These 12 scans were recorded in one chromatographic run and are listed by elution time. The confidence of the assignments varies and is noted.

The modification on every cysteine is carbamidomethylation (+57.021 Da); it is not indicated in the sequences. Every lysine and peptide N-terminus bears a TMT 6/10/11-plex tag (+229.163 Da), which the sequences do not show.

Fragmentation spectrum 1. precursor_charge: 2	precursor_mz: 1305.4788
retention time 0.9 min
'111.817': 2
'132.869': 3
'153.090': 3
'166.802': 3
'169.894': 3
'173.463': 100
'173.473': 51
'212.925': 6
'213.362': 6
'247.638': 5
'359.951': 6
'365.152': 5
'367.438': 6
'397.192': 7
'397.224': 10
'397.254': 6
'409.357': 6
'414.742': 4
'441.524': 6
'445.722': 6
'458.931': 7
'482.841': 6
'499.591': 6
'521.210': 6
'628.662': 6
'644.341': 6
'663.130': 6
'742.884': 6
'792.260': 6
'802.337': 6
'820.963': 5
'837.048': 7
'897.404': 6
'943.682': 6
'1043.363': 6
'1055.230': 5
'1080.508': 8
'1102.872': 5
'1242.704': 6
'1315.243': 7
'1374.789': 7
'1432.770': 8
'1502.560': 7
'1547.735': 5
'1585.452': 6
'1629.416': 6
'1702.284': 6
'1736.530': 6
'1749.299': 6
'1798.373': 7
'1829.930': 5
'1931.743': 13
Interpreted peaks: nothing assigned
Sequence: not identified

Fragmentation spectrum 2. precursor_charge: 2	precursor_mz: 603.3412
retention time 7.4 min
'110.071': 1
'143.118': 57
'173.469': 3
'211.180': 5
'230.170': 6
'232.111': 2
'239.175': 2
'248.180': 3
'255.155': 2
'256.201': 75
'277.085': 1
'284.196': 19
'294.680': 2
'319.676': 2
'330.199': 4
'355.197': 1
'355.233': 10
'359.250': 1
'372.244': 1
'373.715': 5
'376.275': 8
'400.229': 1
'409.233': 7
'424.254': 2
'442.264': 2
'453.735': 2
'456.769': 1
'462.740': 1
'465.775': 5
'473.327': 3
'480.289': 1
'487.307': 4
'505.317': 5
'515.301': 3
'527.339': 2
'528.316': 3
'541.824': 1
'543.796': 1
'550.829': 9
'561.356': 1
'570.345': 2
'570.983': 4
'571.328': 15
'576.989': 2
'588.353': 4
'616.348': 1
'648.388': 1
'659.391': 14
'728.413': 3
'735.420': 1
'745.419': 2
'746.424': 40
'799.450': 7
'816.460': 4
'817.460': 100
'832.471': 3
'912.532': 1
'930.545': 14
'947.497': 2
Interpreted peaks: nothing assigned
Sequence: not identified

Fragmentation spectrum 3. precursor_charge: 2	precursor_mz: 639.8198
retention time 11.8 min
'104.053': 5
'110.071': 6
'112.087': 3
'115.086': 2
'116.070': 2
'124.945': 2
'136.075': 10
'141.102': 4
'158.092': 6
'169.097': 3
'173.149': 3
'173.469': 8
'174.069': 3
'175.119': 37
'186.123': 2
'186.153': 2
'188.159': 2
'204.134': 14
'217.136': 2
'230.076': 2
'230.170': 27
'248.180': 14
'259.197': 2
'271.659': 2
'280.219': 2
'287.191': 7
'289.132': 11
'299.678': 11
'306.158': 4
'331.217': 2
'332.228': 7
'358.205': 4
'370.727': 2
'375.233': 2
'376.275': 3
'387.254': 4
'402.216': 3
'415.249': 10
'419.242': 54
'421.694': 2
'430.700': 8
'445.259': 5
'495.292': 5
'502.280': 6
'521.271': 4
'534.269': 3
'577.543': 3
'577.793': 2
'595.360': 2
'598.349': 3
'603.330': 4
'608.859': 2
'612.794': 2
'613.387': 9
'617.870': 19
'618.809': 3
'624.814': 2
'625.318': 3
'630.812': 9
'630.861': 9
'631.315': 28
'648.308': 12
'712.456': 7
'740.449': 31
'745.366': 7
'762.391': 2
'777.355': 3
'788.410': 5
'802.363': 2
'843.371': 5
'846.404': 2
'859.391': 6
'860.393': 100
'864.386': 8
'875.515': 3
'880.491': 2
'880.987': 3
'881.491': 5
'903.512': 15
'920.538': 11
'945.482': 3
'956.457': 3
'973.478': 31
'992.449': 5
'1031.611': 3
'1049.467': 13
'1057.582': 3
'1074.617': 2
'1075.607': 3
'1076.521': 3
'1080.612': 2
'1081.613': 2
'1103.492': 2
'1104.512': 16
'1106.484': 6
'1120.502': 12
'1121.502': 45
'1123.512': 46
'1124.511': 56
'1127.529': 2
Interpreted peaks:
175.119 → y1
306.158 → y2
419.242 → y3
534.269 → y4
648.308 → y5
777.355 → y6
864.386 → y7
992.449 → y8
287.191 → b1
415.249 → b2
502.280 → b3
745.366 → b5
860.393 → b6
973.478 → b7
1104.512 → b8
158.092 → y1-NH3
289.132 → y2-NH3
402.216 → y3-NH3
843.371 → b6-NH3
956.457 → b7-NH3
259.197 → a1
387.254 → a2
945.482 → a7
1076.521 → a8
630.812 → prec-H2O++
230.076 → int. ND
104.053 → immonium M
112.087 → immonium R-NH3
230.170 → tag ion
Sequence: GQSENDLMR
Posterior probability: 99%
Alternative assignments: none close
Modifications: only the fixed ones
Backbone bonds with an ion: 8 of 8

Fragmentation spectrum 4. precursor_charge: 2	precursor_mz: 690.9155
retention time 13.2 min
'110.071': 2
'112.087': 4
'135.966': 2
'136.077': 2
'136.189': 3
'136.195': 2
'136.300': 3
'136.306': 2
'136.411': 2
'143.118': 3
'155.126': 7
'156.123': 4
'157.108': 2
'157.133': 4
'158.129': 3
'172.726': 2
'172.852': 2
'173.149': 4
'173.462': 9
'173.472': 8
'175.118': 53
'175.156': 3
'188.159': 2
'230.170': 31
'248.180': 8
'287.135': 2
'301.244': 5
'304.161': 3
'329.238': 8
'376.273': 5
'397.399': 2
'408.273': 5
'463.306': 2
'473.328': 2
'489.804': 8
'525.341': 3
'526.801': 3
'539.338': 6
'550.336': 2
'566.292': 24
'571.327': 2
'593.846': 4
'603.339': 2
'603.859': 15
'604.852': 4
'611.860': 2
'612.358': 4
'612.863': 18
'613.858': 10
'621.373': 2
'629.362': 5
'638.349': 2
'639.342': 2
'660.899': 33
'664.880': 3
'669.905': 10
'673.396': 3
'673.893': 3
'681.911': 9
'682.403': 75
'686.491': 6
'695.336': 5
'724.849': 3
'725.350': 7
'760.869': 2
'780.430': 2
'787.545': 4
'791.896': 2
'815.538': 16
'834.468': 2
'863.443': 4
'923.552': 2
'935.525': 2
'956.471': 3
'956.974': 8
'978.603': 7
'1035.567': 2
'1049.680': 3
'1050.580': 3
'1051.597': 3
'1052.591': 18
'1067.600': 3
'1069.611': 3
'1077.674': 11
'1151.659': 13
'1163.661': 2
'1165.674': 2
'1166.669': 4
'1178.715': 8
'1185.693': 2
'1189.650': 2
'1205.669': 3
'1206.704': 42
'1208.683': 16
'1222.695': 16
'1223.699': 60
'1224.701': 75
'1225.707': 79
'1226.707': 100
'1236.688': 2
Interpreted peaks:
175.118 → y1
304.161 → y2
566.292 → y4
695.336 → y5
1052.591 → y6
526.801 → y6++
329.238 → b1
686.491 → b2
815.538 → b3
978.603 → b4
489.804 → b4++
1077.674 → b5
539.338 → b5++
1206.704 → b6
603.859 → b6++
157.108 → y1-H2O
287.135 → y2-NH3
1035.567 → y6-NH3
301.244 → a1
787.545 → a3
1049.680 → a5
1178.715 → a6
681.911 → prec-H2O++
682.403 → prec-NH3++
112.087 → immonium R-NH3
136.077 → immonium Y
230.170 → tag ion
Sequence: VKEYVER
Posterior probability: 95%
Alternative assignments: none close
Modifications: only the fixed ones
Backbone bonds with an ion: 6 of 6

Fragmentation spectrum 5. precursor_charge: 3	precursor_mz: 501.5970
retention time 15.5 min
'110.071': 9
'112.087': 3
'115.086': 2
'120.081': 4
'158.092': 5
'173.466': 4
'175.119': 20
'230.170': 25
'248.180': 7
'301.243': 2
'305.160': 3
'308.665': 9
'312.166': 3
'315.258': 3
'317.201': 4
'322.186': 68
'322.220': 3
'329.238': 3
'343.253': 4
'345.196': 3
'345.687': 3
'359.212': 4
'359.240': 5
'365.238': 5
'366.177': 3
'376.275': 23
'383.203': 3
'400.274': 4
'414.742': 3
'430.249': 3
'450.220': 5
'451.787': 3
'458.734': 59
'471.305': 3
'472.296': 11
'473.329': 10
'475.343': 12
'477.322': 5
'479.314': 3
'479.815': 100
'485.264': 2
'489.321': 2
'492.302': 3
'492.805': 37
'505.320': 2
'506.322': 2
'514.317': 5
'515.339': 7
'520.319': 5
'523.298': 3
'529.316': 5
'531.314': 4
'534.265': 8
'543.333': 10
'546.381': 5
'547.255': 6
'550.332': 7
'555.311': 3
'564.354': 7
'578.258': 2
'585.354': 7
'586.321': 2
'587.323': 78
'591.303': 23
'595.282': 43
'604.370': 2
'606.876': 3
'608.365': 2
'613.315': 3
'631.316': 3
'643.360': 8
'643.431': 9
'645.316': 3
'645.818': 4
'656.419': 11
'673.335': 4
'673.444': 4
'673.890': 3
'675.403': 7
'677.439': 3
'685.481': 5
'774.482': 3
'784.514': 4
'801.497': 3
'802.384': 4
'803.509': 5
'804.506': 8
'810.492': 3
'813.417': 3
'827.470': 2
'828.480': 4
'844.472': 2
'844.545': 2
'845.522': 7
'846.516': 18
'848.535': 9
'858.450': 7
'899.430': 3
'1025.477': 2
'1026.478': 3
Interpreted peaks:
175.119 → y1
322.186 → y2
534.265 → y4
345.687 → y5++
458.734 → y7++
343.253 → b1
472.296 → b2
587.323 → b3
813.417 → b5
485.264 → b6++
591.303 → b8++
158.092 → y1-NH3
305.160 → y2-NH3
673.335 → y5-NH3
802.384 → y6-NH3
899.430 → y7-NH3
450.220 → y7-NH3++
315.258 → a1
383.203 → int. PER
595.282 → int. PERPD
112.087 → immonium R-NH3
120.081 → immonium F
230.170 → tag ion
Sequence: LEDPERPDFR
Posterior probability: 95%
Alternative assignments: none close
Modifications: only the fixed ones
Backbone bonds with an ion: 7 of 9

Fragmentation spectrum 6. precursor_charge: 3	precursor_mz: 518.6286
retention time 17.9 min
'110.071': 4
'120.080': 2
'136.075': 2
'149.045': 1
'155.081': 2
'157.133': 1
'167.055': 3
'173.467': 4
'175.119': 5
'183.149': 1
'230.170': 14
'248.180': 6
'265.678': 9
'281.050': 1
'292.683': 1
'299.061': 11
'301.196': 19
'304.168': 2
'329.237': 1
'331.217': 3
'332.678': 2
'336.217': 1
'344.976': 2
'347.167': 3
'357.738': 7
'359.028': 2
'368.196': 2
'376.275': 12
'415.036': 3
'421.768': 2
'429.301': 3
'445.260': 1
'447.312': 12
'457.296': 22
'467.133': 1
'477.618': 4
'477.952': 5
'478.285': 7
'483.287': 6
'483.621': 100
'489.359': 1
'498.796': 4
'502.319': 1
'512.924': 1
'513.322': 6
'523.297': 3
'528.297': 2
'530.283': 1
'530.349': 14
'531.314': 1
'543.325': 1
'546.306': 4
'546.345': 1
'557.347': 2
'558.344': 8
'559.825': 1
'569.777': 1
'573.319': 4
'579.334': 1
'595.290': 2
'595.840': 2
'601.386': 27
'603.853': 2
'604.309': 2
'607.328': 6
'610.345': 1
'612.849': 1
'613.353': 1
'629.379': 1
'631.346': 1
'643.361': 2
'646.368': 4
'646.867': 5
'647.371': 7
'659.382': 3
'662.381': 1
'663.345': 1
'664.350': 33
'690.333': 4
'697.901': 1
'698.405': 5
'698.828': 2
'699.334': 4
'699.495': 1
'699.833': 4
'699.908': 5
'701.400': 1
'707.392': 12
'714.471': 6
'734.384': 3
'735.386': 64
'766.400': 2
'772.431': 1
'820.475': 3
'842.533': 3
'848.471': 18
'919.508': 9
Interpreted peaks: nothing assigned
Sequence: not identified

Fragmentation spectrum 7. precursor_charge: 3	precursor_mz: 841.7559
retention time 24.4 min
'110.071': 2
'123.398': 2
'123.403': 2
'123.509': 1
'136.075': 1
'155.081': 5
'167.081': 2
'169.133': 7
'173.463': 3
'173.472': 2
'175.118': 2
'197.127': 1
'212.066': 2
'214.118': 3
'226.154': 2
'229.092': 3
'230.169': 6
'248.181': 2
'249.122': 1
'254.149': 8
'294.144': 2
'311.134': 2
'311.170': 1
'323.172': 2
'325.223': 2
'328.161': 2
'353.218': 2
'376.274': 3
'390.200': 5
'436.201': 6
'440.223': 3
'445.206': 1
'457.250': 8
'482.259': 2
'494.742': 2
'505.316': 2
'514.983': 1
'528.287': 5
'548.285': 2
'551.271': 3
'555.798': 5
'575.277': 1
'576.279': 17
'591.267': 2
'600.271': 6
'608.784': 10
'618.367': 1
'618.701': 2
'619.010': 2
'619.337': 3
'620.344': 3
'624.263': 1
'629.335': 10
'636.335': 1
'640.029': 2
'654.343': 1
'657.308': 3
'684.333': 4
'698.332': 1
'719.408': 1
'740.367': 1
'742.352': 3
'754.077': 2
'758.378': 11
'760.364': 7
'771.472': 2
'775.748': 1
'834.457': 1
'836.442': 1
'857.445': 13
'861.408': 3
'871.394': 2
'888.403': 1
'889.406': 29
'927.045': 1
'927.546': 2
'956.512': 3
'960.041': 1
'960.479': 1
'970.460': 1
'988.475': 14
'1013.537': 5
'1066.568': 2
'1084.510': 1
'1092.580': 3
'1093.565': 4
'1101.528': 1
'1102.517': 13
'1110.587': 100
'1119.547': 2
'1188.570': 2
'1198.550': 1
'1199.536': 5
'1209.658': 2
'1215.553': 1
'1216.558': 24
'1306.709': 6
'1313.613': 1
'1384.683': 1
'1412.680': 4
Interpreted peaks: nothing assigned
Sequence: unknown
A peptide near this m/z would explain some peaks: CWPSEVNNPVPGVVETAPANR/3 at m/z 841.42, with y1 175.118, y4 457.250, y5 528.287, b2 576.279, y6 629.335, y7 758.378, b4 760.364, y8 857.445, b5 889.406, y9 956.512, b6 988.475, y10 1013.537, b7 1102.517, y11 1110.587, y12 1209.658, b8 1216.558, y13 1306.709, b9 1313.613, b10 1412.680

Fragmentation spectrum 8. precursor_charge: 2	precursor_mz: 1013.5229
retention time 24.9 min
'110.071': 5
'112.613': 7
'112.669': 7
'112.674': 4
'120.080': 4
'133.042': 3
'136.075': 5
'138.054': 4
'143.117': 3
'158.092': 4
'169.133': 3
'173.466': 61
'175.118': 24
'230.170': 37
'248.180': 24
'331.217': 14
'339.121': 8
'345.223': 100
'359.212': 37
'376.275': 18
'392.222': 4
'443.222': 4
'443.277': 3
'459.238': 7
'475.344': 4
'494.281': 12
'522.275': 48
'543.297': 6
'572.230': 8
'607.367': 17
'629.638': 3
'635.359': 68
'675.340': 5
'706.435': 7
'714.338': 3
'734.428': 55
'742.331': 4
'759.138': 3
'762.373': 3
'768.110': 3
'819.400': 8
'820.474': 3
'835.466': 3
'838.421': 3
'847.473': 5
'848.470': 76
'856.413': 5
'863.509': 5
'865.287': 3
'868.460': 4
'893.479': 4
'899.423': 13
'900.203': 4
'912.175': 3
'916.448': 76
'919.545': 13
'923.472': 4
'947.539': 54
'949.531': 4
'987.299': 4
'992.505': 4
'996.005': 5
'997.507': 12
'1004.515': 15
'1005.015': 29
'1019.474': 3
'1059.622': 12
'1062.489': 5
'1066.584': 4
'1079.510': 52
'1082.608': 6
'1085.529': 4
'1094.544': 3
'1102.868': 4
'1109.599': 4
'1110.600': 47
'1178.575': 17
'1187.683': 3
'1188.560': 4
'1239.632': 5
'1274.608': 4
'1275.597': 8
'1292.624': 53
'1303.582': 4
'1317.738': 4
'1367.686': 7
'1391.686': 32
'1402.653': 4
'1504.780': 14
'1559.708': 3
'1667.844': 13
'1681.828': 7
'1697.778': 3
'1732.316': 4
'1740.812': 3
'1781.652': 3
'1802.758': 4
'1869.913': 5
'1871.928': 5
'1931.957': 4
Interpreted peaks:
175.118 → y1
345.223 → y3
675.340 → y7
762.373 → y8
819.400 → y9
916.448 → y10
1079.510 → y11
1178.575 → y12
1292.624 → y13
1391.686 → y14
1504.780 → y15
1667.844 → y16
359.212 → b1
522.275 → b2
635.359 → b3
734.428 → b4
848.470 → b5
947.539 → b6
1110.600 → b7
1681.828 → b14
158.092 → y1-NH3
443.222 → y4-NH3
899.423 → y10-NH3
1062.489 → y11-NH3
1274.608 → y13-H2O
1275.597 → y13-NH3
331.217 → a1
494.281 → a2
607.367 → a3
706.435 → a4
820.474 → a5
919.545 → a6
1082.608 → a7
1004.515 → prec-H2O++
1005.015 → prec-NH3++
136.075 → immonium Y
230.170 → tag ion
Sequence: EYLVNVYPGSGSADGIR
Posterior probability: 99%
Alternative assignments: none close
Modifications: only the fixed ones
Backbone bonds with an ion: 12 of 16

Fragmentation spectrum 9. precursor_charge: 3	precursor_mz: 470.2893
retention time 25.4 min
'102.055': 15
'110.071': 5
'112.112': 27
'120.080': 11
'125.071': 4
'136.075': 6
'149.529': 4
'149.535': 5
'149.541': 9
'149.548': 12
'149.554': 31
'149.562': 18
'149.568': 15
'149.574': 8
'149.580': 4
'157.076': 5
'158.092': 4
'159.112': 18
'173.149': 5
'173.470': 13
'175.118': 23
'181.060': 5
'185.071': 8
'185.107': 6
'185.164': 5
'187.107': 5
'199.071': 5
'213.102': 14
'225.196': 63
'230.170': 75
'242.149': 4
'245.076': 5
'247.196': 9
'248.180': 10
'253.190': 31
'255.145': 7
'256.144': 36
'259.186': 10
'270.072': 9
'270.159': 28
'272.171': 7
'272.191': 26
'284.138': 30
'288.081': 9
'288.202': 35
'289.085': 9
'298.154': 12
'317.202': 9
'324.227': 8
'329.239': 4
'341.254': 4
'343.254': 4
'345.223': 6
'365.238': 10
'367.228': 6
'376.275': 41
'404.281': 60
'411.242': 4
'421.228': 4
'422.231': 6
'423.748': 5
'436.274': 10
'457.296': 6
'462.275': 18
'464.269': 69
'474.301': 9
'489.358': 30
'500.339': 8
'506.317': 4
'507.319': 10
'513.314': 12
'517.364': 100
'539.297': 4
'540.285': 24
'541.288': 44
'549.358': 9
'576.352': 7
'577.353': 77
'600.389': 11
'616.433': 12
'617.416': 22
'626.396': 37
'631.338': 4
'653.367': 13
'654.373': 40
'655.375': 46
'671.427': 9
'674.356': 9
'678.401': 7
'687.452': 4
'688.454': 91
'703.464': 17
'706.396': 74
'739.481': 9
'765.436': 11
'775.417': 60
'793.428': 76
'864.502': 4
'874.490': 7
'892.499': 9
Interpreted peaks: nothing assigned
Sequence: no confident match

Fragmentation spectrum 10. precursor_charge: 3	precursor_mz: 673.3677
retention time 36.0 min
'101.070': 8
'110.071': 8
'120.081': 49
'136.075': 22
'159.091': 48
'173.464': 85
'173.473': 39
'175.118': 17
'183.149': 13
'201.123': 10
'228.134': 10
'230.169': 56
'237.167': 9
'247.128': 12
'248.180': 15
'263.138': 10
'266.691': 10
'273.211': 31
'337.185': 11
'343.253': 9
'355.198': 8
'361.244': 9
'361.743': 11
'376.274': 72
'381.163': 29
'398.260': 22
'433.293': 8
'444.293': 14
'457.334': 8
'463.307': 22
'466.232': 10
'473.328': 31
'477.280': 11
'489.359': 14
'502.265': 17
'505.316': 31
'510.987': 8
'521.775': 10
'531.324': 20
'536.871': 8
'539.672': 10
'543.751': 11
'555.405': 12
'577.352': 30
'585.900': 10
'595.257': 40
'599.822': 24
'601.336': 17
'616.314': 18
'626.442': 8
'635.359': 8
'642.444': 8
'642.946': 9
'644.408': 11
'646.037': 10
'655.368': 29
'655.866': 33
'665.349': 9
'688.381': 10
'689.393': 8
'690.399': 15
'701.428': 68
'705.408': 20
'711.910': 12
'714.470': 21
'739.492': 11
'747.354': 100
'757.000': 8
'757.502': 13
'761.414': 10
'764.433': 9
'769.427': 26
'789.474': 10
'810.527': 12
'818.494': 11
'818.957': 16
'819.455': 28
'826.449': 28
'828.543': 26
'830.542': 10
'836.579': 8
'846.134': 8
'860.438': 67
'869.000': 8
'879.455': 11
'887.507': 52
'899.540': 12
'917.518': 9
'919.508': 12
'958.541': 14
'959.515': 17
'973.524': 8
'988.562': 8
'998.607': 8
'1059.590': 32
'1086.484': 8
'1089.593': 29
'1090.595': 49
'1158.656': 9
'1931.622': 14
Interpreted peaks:
175.118 → y1
444.293 → y4
531.324 → y5
644.408 → y6
701.428 → y7
887.507 → y8
958.541 → y9
1059.590 → y10
1158.656 → y11
747.354 → b4
860.438 → b5
159.091 → immonium W
230.169 → tag ion
Sequence: ELCDLVTAWGLSGVIR
Posterior probability: 98%
Alternative assignments: none close
Modifications: only the fixed ones
Backbone bonds with an ion: 10 of 15

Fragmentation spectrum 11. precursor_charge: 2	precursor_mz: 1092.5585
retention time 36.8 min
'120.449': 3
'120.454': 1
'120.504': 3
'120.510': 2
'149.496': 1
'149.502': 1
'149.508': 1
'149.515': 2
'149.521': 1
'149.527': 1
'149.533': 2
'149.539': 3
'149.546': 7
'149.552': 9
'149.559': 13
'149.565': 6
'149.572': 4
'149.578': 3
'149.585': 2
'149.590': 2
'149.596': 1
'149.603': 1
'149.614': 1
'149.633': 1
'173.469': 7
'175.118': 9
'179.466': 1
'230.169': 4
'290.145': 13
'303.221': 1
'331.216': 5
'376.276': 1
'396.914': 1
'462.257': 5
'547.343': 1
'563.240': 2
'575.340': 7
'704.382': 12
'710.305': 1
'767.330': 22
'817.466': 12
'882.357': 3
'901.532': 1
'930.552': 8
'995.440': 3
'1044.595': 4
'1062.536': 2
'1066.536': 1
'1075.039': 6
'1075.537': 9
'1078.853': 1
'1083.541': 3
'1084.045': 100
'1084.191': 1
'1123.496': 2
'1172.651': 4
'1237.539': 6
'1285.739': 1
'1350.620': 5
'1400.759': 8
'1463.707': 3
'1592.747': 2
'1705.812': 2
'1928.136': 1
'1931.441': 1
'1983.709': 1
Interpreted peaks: nothing assigned
Sequence: unknown

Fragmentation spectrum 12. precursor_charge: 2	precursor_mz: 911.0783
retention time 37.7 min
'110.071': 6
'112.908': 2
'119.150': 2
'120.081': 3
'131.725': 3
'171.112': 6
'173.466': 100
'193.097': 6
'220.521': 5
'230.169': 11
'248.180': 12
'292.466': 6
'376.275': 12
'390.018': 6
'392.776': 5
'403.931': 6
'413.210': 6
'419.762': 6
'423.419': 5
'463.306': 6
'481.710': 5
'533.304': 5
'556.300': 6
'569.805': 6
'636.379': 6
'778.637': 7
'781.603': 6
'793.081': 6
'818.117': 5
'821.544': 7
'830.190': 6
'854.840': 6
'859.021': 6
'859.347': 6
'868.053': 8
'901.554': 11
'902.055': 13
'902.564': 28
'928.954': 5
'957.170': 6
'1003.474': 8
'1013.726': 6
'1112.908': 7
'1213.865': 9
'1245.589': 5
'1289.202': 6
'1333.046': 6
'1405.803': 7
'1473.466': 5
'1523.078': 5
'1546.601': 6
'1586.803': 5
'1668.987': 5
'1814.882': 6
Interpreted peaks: nothing assigned
Sequence: no peptide assigned

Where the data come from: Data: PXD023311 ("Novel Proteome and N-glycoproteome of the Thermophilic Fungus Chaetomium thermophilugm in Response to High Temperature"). Taxon: Thermochaetoides thermophila. Mycelium ground in liquid nitrogen, phenol extraction, trypsin digestion, TMT-10plex labelling, high-pH reversed-phase fractionation; HILIC glycopeptide enrichment with PNGase F deglycosylation; nanoLC-MS/MS data-dependent acquisition on Orbitrap. The sample: strain: CGMCC 3.17990; material: mycelium; medium: CCM medium; time: 3 days growth; temperature: 30, 50 and 55 °C mixed in one TMT set; fraction: 3. Cleavage enzyme: trypsin. Fragmentation was carried out by HCD, with Q Exactive Plus as the instrument.